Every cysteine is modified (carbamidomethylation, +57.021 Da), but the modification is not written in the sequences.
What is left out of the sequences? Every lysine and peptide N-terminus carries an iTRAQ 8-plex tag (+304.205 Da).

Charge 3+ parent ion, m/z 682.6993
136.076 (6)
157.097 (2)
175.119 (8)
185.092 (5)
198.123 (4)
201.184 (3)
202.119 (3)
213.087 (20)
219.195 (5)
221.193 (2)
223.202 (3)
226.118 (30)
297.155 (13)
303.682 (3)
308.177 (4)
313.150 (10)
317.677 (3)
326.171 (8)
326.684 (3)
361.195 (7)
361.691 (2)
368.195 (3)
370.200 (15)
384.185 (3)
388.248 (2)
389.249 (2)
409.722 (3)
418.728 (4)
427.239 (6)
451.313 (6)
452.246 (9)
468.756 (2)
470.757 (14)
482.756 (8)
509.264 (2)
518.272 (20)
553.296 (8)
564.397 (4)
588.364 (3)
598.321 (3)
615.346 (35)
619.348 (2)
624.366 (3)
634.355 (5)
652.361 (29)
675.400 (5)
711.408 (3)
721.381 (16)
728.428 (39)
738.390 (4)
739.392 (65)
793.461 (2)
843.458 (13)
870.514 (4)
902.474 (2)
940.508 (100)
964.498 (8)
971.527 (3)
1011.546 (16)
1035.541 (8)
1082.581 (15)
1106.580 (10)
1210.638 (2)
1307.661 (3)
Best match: M(+15.99)TVSPQAAPDLPETIR (prob. 99%)
PTMs: oxidation on M1
Precursor mass error: -0.5 ppm
Intensity explained: 79%
Bond coverage: 13 of 15
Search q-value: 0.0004
Taxon: Phaeodactylum tricornutum
Residues whose order the peaks leave open: P12-E13, T14-I15
Fragment matches: 157.10: int(SP-CO), 175.12: y1, 185.09: int(SP), 198.12: int(PQ-CO), 213.09: int(PD), 226.12: int(PQ), 297.16: int(PQA), 308.18: y5++, 313.15: int(SPQ), 326.17: int(PDL), 384.19: int(SPQA), 389.25: y3, 452.25: b1, 470.76: y8++, 553.30: b2, 588.36: b3-CH4SO, 598.32: y5-NH3, 615.35: y5, 624.37: a3, 634.36: b3-H2O, 652.36: b3, 675.40: b4-CH4SO, 711.41: y6-NH3, 721.38: b4-H2O, 728.43: y6, 738.39: y14-H2O++, 739.39: b4, 843.46: y7, 940.51: y8, 964.50: b6, 1011.55: y9, 1035.54: b7, 1082.58: y10, 1106.58: b8, 1210.64: y11

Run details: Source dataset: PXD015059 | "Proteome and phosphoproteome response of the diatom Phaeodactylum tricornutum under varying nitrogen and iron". Organism: Phaeodactylum tricornutum. Digestion: trypsin. Mass spectrometer: LTQ Orbitrap Velos.